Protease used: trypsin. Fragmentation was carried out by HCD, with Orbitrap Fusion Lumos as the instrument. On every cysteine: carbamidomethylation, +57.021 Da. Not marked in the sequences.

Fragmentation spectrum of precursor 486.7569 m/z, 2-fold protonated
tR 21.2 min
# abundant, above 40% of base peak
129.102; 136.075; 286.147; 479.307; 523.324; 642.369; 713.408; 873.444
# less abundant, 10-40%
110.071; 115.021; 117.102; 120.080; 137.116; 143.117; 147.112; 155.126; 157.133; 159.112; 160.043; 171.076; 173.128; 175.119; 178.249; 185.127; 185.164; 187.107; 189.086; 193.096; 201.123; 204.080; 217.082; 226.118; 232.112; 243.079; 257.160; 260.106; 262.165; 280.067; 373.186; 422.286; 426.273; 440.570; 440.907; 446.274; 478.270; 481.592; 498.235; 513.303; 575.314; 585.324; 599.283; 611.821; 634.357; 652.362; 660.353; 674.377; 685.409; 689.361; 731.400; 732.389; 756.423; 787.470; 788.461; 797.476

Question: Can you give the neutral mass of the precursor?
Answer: 971.499 Da, found by subtracting 1.00728 from the m/z and multiplying the difference by 2.

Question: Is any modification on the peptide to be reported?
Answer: Modified: yes (a heavy SILAC label on K9).

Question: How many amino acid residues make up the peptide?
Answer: Number of residues: 9.

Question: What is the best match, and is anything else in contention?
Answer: VCAYGPGLK(+8.01) 99%

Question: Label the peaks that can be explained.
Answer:
ion	m/z
y1	155.126
y4	422.286
y5	479.307
y6	642.369
y7	713.408
y8	873.444
b2	260.106
y1-H2O	137.116
a2	232.112
imm. Y	136.075

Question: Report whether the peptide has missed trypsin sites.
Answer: None.

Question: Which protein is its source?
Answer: Filamin-C (FLNC, Q14315), residues 1065 to 1073.